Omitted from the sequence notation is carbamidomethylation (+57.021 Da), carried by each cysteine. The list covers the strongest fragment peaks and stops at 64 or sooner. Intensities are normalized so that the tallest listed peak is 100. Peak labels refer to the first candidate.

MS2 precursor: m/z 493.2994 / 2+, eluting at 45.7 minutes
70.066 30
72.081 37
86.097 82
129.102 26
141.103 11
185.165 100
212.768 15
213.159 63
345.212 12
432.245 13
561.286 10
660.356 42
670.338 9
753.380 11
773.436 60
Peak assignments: y3 +PTK at 345.212, y4 +S at 432.245, y5 +E at 561.286, y6 +V at 660.356, y7 +I at 773.436, b2 +LV at 213.159, y1-18 at 129.102, a2 at 185.165, P immonium at 70.066, V immonium at 72.081, L/I immonium at 86.097
Candidate peptides:
#1 LVIVESPTK [firm, 99%]
Molecular formula: C45H80N10O14; Error: -1.3 ppm; Intensity explained: 91%; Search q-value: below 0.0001; Observed mass: 984.584 Da

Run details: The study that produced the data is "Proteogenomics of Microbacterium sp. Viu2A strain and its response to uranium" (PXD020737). The sample derives from Microbacterium sp. Experimental condition: strain: Viu2A. The sample was digested using trypsin. Data acquired on Q Exactive HF.